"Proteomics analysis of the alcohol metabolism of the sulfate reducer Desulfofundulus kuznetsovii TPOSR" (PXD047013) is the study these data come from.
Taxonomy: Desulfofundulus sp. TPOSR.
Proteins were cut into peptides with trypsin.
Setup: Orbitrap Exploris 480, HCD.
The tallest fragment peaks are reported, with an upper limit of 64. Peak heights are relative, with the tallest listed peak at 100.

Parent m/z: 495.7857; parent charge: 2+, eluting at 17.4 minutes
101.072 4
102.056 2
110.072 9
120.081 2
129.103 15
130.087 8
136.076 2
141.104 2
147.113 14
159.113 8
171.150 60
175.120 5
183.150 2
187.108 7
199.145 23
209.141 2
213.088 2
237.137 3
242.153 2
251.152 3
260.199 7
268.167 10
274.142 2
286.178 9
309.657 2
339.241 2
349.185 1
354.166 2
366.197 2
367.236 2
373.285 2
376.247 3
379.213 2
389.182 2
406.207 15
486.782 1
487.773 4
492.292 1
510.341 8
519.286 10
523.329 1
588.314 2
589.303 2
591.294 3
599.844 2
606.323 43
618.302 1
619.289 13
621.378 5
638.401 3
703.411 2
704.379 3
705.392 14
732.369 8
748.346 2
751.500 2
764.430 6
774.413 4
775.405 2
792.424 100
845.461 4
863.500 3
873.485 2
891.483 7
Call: VVSVSLGSSR 0.99
Modifications: none
Chemical formula: C41H75N13O15
Calculated monoisotopic mass: 989.5506 Da
Precursor error: +6.3 ppm
Backbone bonds with an ion: 7 of 9
Order not fixed by the main ion series: none
Fragment matches:
101.072 4 ?
102.056 2 ?
110.072 9 ?
120.081 2 ?
129.103 15 ?
130.087 8 ?
136.076 2 ?
141.104 2 ?
147.113 14 ?
159.113 8 int(VS-CO)
171.150 60 a2
175.120 5 y1
183.150 2 ?
187.108 7 int(VS)
199.145 23 b2
209.141 2 ?
213.088 2 ?
237.137 3 ?
242.153 2 ?
251.152 3 ?
260.199 7 ?
268.167 10 b3-H2O
274.142 2 int(SVS)
286.178 9 b3
309.657 2 ?
339.241 2 ?
349.185 1 y3
354.166 2 ?
366.197 2 ?
367.236 2 b4-H2O
373.285 2 ?
376.247 3 ?
379.213 2 ?
389.182 2 y4-NH3
406.207 15 y4
486.782 1 p-H2O++
487.773 4 ?
492.292 1 ?
510.341 8 ?
519.286 10 y5
523.329 1 ?
588.314 2 y6-H2O
589.303 2 y6-NH3
591.294 3 ?
599.844 2 ?
606.323 43 y6
618.302 1 ?
619.289 13 ?
621.378 5 ?
638.401 3 ?
703.411 2 ?
704.379 3 ?
705.392 14 y7
732.369 8 ?
748.346 2 ?
751.500 2 ?
764.430 6 ?
774.413 4 y8-H2O
775.405 2 y8-NH3
792.424 100 y8
845.461 4 ?
863.500 3 ?
873.485 2 y9-H2O
891.483 7 ?